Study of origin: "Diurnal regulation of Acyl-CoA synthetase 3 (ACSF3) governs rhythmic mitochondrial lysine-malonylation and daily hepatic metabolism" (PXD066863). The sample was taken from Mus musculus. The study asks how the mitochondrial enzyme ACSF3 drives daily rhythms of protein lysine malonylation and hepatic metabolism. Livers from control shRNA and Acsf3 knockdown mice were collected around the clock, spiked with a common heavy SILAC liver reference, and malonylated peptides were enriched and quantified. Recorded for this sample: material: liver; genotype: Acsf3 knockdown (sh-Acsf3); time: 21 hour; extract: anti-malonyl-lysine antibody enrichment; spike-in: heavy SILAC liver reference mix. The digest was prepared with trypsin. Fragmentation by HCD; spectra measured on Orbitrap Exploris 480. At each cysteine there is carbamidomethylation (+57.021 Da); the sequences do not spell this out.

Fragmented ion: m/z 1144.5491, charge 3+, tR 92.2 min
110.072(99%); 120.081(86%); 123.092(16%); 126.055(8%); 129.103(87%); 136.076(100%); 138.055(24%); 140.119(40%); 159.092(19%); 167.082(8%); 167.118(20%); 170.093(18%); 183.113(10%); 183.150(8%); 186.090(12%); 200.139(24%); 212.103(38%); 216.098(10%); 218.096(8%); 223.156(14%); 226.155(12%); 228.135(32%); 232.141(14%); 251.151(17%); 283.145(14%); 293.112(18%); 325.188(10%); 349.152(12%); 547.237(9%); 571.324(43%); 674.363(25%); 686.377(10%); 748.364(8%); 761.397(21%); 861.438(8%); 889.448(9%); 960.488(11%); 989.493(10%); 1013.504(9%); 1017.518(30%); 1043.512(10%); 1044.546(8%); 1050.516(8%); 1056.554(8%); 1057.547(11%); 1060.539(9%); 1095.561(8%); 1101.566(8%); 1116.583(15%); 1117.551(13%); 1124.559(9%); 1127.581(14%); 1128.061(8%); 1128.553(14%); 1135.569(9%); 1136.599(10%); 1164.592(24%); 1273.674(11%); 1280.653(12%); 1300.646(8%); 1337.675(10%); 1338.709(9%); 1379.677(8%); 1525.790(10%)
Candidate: ANYLSQALQAGTVWINCYDVFGAQSPFGGYK(+6.02)
Confidence in the match: 90%
Lower-ranked matches: none
Modifications: a heavy SILAC label on K31
Chemical formula: C151[13C]6H225N39O46S
Monoisotopic mass: 3430.6388 Da
Neutral mass: 3430.625 Da
Order taken from the database: A1-N2, L4-A7, T12-V20, P26-K31
Fragment assignments: 120.081 = F immonium, 136.076 = Y immonium, 159.092 = W immonium, 186.090 = b2, 349.152 = b3, 674.363 = y6, 748.364 = b7, 761.397 = y7, 861.438 = b8, 889.448 = y8, 960.488 = y9, 989.493 = b9, 1017.518 = y10, 1043.512 = b10-NH3, 1060.539 = b10, 1117.551 = b11, 1164.592 = y11, 1300.646 = b13-NH3